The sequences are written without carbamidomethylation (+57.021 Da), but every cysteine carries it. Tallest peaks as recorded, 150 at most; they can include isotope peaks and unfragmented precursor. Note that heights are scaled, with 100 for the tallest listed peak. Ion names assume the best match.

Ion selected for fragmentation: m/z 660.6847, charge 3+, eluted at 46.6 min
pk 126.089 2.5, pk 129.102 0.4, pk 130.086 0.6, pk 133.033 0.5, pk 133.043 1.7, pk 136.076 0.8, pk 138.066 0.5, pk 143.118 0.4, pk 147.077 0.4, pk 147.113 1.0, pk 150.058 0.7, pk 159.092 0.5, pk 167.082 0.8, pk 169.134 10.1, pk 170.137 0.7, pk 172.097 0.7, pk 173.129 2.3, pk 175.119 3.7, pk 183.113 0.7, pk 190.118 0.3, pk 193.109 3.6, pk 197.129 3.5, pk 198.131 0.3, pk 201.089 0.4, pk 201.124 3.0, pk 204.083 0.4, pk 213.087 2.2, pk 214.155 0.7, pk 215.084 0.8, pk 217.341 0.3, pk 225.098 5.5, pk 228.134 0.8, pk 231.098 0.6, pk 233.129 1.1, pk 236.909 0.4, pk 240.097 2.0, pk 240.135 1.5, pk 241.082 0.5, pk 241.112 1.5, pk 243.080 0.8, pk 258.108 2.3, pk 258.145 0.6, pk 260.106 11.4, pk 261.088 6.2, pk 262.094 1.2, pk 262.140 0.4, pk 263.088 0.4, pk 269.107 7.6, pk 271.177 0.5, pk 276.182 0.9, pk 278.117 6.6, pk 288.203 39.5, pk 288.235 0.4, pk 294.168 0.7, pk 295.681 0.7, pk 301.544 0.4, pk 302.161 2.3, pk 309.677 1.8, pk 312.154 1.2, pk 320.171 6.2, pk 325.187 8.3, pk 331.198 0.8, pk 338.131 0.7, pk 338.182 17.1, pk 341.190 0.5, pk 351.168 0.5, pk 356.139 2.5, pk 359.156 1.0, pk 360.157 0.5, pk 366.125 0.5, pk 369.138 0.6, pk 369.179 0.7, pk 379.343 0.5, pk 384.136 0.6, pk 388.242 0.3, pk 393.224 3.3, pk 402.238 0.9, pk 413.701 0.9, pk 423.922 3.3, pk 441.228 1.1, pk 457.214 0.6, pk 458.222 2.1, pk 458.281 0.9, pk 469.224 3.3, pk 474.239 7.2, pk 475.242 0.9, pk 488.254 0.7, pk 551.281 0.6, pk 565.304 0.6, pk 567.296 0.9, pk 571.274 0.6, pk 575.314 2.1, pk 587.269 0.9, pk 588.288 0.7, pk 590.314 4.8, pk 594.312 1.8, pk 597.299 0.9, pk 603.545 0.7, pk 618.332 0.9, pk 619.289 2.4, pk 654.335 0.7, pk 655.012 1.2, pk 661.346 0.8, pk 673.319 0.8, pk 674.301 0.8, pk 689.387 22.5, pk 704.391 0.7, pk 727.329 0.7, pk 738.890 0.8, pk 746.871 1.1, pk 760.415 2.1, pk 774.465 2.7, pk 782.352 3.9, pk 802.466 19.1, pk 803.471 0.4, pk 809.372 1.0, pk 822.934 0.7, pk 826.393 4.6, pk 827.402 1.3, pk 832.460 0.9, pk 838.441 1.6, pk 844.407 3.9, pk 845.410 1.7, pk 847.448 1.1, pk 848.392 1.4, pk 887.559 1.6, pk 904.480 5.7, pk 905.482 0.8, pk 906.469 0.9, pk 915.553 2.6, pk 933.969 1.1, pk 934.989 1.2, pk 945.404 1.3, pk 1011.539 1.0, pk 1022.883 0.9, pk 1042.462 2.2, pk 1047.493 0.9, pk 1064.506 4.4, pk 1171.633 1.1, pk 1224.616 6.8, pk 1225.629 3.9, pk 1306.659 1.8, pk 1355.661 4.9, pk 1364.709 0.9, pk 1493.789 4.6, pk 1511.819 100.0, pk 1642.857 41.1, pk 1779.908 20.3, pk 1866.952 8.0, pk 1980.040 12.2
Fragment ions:
y_1 +R: 175.119
y_2 +L: 288.203
y_5 +ATD: 575.314
y_8 +SAV: 832.460
y_11 +PEL: 1171.633
y_14 +PSR: 1511.819
y_15 +M: 1642.857
y_16 +H: 1779.908
y_17 +S: 1866.952
b_2 +IS: 201.124
b_3 +H: 338.182
b_4 +M: 469.224
b_8: 906.469
b_12: 1306.659
b_14²⁺ +VA: 738.890
y_2-NH3: 271.177
b_2-H2O: 183.113
b_3-H2O: 320.171
a_2: 173.129
a_4: 441.228
prec-NH3³⁺: 655.012
prec: 1980.040
int SH: 225.098
int SAV-H2O: 240.135
int HM-CO: 241.112
int SAV: 258.145
int HM: 269.107
int SHM-H2O: 338.131
int SHM: 356.139
Likeliest peptide: ISHMPSRPELSAVATDLR - 99%
Modifications: none
Formula: C84H142N26O27S
Monoisotopic mass: 1979.0258 Da
Explained intensity: 54%
Backbone bonds with an ion: 12 of 17
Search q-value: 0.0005
From protein: Rho-related GTP-binding protein RhoE (RND3, P61587)
Residues: 217-234
Protein's organism: Homo sapiens

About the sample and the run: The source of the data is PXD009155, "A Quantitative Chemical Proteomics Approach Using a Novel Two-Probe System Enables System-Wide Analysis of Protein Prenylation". Species listed for the study: Homo sapiens and Mus musculus. Proteolysis was carried out with trypsin. Mass spectrometer: Q Exactive.